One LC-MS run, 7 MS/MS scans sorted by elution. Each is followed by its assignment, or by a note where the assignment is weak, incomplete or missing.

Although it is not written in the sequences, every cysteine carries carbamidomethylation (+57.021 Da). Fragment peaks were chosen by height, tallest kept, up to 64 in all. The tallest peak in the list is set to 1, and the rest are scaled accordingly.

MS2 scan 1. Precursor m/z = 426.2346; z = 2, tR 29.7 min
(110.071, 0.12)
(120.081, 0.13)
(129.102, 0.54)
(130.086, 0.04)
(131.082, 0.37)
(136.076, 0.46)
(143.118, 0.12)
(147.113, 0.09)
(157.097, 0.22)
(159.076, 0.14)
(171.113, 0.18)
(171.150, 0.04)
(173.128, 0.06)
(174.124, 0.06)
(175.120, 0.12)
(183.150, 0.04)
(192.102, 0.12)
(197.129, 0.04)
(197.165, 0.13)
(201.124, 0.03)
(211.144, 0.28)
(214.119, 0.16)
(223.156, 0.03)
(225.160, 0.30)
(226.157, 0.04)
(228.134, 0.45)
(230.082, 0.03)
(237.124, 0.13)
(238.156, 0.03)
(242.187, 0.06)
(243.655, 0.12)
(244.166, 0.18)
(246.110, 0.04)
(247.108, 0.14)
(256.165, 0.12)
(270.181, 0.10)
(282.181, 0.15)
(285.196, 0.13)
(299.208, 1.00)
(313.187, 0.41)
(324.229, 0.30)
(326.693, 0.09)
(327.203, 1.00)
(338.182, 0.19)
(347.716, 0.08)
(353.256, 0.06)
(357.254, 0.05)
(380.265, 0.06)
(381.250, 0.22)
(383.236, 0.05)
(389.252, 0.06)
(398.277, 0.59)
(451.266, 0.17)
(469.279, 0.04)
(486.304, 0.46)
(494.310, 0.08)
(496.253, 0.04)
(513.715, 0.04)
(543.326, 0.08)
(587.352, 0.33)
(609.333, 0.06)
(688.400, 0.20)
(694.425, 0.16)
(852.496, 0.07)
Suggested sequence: YTTPLTR, 85%
Order not fixed by the main ion series: L5-T6
Matched peaks: 136.08 immonium Y, 175.12 y_1, 237.12 a_2, 243.66 y_4++, 247.11 b_2-H2O, 389.25 y_3, 469.28 y_4-NH3, 486.30 y_4, 587.35 y_5, 688.40 y_6
Apparently also in the isolation window: SASLHLPK, charge 2, m/z 426.75; its peaks: 147.11 y_1, 159.08 b_2, 244.17 y_2, 246.11 b_3, 494.31 y_4, 496.25 b_5, 609.33 b_6, 694.43 y_6

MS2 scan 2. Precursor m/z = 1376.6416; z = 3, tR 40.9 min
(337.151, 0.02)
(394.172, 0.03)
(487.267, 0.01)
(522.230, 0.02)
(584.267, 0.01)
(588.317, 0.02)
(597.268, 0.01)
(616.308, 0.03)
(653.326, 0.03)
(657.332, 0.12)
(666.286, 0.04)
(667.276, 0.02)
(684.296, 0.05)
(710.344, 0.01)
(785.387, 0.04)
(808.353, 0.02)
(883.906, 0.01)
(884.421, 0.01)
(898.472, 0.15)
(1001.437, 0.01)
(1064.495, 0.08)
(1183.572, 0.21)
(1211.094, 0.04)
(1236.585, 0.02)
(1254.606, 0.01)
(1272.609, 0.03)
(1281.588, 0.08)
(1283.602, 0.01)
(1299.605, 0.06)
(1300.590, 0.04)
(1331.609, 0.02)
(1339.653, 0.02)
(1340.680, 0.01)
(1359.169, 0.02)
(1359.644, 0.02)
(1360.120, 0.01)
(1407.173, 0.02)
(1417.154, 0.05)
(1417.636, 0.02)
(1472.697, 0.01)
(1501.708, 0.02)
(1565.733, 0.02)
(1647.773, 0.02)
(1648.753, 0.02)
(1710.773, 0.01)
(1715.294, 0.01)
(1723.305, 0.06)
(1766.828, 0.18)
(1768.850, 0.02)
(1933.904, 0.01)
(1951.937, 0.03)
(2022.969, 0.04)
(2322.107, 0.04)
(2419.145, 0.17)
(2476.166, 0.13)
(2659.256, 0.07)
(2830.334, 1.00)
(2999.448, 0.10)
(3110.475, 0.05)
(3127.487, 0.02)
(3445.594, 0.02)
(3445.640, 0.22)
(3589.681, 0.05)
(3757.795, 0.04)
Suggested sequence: no confident match

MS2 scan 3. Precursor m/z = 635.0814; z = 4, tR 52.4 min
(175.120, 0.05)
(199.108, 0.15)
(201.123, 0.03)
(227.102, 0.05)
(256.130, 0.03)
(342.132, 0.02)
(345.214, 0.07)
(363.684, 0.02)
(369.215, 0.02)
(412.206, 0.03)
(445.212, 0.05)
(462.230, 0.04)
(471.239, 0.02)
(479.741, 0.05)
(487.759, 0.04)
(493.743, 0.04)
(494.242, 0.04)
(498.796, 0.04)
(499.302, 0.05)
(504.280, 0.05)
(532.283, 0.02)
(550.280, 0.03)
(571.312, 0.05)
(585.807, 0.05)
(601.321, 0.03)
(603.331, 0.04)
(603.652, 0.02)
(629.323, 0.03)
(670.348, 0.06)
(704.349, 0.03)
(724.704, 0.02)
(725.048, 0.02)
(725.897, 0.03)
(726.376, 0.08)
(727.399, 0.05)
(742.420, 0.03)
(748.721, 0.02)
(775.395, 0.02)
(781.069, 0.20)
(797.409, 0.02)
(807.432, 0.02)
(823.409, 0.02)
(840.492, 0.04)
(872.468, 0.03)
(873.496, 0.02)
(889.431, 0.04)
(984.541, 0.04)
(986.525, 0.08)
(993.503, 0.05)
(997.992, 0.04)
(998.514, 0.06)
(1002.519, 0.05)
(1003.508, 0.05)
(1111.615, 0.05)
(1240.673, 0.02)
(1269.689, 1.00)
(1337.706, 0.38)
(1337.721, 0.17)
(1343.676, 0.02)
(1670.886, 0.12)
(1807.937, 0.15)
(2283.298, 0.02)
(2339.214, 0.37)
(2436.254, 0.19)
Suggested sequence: none found

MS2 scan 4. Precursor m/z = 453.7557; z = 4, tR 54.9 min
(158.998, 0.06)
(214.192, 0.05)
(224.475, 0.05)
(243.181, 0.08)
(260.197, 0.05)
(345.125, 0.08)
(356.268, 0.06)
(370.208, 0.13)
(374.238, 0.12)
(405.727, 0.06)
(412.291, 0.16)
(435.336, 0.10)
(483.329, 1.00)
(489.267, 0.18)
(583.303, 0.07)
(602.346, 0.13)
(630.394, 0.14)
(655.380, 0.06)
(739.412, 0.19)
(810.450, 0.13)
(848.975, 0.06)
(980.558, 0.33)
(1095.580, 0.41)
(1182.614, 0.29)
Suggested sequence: none found

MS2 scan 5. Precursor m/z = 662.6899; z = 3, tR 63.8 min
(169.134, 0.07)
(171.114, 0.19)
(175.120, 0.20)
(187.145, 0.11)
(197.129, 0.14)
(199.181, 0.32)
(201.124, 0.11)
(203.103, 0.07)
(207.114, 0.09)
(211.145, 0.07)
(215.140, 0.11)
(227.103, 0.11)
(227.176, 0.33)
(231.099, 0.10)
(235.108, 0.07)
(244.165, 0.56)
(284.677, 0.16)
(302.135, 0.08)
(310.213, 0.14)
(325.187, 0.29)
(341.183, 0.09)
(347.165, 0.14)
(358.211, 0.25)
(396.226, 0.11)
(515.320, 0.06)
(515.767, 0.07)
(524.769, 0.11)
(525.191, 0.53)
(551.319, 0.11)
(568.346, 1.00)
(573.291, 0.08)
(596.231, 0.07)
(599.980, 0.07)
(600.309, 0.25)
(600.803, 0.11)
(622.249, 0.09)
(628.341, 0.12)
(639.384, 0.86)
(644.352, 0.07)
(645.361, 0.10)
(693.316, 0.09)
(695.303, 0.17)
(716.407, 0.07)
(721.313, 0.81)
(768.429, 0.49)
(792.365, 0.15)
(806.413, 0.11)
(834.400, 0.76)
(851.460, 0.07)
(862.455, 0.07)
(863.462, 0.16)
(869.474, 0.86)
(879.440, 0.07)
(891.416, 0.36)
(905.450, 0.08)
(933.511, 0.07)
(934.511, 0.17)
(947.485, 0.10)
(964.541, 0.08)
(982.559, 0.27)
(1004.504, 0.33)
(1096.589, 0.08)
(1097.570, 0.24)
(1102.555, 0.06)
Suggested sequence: no confident match

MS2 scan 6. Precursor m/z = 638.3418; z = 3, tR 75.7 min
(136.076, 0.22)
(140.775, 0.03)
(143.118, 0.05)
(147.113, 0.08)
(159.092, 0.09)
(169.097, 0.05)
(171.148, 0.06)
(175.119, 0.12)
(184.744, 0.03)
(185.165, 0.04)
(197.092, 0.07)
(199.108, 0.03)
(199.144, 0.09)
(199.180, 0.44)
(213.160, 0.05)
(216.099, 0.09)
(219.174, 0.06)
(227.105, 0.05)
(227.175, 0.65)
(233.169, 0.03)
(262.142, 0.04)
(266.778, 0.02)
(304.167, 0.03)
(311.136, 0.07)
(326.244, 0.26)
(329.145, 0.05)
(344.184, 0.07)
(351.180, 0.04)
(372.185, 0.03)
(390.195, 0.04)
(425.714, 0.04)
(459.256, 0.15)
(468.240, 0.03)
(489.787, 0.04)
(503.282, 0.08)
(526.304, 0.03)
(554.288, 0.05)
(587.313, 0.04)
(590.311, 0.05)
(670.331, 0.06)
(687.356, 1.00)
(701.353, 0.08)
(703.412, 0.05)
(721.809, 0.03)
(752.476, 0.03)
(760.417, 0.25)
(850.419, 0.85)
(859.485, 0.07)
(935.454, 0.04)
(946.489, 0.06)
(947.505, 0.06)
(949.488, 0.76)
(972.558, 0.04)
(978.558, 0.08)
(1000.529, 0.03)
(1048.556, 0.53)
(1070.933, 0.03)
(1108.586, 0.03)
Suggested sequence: no reliable match
Seems to contain ions of: LLVVYPWTQR, charge 2, m/z 637.87; its peaks: 175.12 y_1, 227.18 b_2, 326.24 b_3, 687.36 y_5, 850.42 y_6, 949.49 y_7, 972.56 b_8, 1048.56 y_8

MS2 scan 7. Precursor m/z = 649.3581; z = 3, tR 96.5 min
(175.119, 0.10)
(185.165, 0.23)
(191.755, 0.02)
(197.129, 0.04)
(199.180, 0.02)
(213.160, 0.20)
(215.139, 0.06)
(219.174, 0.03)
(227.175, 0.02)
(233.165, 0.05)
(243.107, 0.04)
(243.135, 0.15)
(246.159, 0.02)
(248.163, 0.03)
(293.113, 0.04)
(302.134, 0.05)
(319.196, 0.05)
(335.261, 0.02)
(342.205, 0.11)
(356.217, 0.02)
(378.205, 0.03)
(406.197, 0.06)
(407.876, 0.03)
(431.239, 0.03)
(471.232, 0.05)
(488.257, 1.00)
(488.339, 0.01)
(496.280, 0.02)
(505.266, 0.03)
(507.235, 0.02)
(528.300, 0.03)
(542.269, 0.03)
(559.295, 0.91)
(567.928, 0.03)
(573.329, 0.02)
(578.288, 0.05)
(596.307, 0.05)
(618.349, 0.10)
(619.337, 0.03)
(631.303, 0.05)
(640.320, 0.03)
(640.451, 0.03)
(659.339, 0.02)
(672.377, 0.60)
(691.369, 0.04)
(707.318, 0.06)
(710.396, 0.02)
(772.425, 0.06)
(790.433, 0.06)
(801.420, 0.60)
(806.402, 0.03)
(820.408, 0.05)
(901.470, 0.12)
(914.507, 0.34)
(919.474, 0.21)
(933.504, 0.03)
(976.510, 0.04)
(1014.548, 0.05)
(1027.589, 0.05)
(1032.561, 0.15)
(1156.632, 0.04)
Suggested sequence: unknown

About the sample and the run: The sample material stems from Homo sapiens. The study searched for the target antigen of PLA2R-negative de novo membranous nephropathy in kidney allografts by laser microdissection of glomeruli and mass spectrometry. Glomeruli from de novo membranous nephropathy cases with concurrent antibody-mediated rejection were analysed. Sample details: material: kidney allograft glomeruli (laser-microdissected, FFPE). Proteins were cut into peptides with trypsin. The data come from Q Exactive.